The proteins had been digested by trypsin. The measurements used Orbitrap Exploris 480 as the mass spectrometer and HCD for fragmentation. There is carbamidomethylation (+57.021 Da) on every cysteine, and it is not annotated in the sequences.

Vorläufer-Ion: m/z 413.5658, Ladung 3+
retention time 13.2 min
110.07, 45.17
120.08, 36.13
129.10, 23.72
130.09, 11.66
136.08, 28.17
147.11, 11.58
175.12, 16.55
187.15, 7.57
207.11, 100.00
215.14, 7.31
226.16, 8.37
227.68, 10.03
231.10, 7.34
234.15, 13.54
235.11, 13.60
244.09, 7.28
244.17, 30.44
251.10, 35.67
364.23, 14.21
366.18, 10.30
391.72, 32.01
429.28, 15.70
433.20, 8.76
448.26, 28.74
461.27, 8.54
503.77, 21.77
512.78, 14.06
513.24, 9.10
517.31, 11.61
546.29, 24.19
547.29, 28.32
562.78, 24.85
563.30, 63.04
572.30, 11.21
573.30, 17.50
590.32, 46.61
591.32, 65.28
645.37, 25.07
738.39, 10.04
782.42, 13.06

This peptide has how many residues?
Number of residues: 10.

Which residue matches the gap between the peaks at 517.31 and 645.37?
Gap of 128.06 observed, consistent with residue mass 128.06 for glutamine (Q).

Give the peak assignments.
175.12: y1 +R, 517.31: y4 +QTI, 645.37: y5 +Q, 782.42: y6 +H, 391.72: y6^2+, 448.26: y7^2+ +L, 512.78: y8^2+ +E, 563.30: y9^2+ +T, 215.14: b2 +LT, 503.77: y8-H2O^2+, 187.15: a2, 110.07: imm. H

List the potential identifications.
LTELHQQTIR
Match confidence: firm, 99%

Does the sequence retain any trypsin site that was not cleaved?
Zero.